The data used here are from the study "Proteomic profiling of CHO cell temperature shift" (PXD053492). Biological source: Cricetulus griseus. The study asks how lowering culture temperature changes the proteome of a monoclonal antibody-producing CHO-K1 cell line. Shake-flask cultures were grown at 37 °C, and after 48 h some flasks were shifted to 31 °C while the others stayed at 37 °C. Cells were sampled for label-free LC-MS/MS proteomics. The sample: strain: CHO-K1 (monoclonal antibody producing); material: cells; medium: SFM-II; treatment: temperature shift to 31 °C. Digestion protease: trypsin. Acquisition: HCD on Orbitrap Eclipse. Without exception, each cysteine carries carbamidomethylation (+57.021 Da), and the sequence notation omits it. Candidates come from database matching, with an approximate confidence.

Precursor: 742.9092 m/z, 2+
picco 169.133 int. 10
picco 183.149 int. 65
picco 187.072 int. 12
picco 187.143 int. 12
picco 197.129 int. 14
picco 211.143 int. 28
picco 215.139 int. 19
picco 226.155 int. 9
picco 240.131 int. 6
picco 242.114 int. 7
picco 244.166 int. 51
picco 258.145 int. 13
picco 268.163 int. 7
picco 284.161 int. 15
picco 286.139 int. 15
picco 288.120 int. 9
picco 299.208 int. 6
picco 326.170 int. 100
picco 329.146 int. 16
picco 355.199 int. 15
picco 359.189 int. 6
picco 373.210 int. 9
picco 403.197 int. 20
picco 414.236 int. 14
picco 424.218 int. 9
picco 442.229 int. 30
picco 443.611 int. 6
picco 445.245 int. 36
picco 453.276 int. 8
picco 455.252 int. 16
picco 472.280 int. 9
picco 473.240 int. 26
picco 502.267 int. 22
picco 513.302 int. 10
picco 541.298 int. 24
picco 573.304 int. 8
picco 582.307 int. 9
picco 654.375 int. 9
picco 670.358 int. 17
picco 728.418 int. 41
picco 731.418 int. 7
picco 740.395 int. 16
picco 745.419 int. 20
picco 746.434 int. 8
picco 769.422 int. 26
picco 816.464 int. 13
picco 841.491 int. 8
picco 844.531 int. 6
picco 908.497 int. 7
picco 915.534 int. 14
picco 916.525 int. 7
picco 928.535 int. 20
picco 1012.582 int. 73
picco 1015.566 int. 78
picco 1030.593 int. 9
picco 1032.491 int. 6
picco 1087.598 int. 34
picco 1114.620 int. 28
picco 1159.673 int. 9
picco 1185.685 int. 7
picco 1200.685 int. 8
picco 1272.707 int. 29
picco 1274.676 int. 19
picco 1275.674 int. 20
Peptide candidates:
  PIDFPVAPAYAVPK [99%]
Monoisotopic mass: 1483.8075 Da
Intensity explained: 46%
Cleavages seen: 8 of 13
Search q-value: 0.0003
Matched peaks: 183.149 a2, 211.143 b2, 226.155 y2-18, 244.166 y2, 268.163 PVA internal, 326.170 b3, 373.210 y7^2, 403.197 APAY internal, 445.245 a4, 473.240 b4, 502.267 PAYAV internal, 740.395 b7, 745.419 y7, 816.464 y8, 908.497 b9, 915.534 y9, 1012.582 y10, 1159.673 y11, 1274.676 y12, 1275.674 y12 13C